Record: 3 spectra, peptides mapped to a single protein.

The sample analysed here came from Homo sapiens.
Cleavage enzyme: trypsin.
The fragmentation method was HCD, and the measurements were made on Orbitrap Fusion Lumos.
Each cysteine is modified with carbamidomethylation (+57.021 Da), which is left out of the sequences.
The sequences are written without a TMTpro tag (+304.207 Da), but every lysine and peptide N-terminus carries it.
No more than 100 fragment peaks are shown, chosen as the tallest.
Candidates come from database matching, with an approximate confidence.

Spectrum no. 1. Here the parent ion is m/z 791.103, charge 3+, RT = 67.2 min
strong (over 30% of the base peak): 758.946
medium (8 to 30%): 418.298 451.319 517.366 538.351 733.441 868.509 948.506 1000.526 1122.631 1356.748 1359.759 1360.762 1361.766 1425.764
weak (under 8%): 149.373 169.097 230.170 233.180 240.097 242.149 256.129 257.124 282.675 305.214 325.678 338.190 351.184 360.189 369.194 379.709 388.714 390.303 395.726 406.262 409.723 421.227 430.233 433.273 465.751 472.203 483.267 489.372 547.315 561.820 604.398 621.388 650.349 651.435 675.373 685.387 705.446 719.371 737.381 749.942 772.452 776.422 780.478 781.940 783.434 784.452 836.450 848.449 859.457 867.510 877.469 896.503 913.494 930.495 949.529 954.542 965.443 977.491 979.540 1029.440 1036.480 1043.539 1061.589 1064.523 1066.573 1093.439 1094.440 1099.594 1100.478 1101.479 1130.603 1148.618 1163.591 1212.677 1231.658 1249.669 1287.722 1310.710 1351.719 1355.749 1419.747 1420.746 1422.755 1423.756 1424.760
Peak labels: y1 +K = 451.319; y2 +S = 538.351; y3 +I = 651.435; y4 +E = 780.478; y5 +S = 867.510; y6 +S = 954.542; y8 +PA = 1122.631; y8(2+) = 561.820; y10 +ST = 1310.710; b1 +Q = 433.273; b2 +N = 547.315; b3 +Q = 675.373; b4 +T = 776.422; b5 +T = 877.469; b6 +A = 948.506; b7 +I = 1061.589; b8 +S = 1148.618; b9 +T = 1249.669; b5-H2O = 859.457; b6-H2O = 930.495; b8-H2O = 1130.603; b9-H2O = 1231.658; whole tag = 305.214
Best match: QNQTTAISTPASSEISK - 0.99
Probably mixed in: LVSEYM(+15.99)SK (2+), giving b2 = 517.366; b3 = 604.398; y3 = 685.387; b4 = 733.441; y4 = 848.449; b5 = 896.503; y5 = 977.491; b6 = 1043.539; y6 = 1064.523; y7 = 1163.591

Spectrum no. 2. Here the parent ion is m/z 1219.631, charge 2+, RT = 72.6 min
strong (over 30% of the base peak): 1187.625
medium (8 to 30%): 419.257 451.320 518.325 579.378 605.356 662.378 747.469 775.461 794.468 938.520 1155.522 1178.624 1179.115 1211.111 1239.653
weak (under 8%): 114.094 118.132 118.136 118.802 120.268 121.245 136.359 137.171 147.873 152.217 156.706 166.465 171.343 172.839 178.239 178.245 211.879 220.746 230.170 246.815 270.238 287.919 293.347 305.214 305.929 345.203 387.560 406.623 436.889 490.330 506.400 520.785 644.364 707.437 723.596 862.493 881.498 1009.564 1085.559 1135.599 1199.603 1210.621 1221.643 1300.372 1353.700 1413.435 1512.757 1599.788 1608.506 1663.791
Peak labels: y1 +K = 451.320; y2 +Q = 579.378; y3 +Q = 707.437; y4 +S = 794.468; y5 +S = 881.498; y6 +G = 938.520; y7 +M(+15.99) = 1085.559; y8 +N = 1199.603; y12 = 1663.791; b1 +N = 419.257; b2 +V = 518.325; b3 +S = 605.356; b4 +G = 662.378; b5 +I = 775.461; b6 +S = 862.493; b7 +F = 1009.564; b9 +TE = 1239.653; b10 +N = 1353.700; y8-CH4SO = 1135.599; y11-CH4SO = 1512.757; y12-CH4SO = 1599.788; b4-H2O = 644.364; b9-H2O = 1221.643; a2 = 490.330; a5 = 747.469; precursor-CH4SO(2+) = 1187.625; precursor-H2O(2+) = 1210.621; precursor-NH3(2+) = 1211.111; whole tag = 305.214
Best match: NVSGISFTENM(+15.99)GSSQQK - 0.99

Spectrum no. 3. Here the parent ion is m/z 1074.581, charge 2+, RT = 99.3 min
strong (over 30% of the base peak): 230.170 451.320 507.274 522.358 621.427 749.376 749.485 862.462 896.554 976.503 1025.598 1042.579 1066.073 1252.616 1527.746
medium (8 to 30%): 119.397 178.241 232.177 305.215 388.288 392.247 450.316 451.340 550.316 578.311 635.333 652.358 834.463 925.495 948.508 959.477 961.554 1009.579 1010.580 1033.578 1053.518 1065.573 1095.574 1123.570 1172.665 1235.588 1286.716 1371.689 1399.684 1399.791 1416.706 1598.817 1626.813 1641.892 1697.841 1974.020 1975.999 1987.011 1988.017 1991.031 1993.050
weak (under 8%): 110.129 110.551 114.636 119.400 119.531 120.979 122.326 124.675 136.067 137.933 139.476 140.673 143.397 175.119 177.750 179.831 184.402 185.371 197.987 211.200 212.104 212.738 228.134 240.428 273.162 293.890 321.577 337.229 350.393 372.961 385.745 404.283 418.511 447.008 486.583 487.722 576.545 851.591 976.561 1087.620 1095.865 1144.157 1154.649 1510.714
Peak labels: y1 +K = 451.320; y2 +A = 522.358; y3 +V = 621.427; y4 +Q = 749.485; y5 +F = 896.554; y6 +E = 1025.598; y7 +F = 1172.665; y8 +N = 1286.716; y9 +L = 1399.791; y12 +AGN = 1641.892; b1 +S = 392.247; b2 +D = 507.274; b3 +A = 578.311; b4 +G = 635.333; b5 +N = 749.376; b6 +L = 862.462; b7 +N = 976.503; b8 +F = 1123.570; b9 +E = 1252.616; b10 +F = 1399.684; b11 +Q = 1527.746; b12 +V = 1626.813; b13 +A = 1697.841; y7-H2O = 1154.649; b7-NH3 = 959.477; b9-NH3 = 1235.588; b11-NH3 = 1510.714; a3 = 550.316; a6 = 834.463; a7 = 948.508; a8 = 1095.574; a10 = 1371.689; a12 = 1598.817; precursor-H2O(2+) = 1065.573; precursor-NH3(2+) = 1066.073; int(NL) = 228.134; whole tag = 305.215
Best match: SDAGNLNFEFQVAK - 0.99

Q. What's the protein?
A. E3 SUMO-protein ligase RanBP2 (RANBP2, P49792).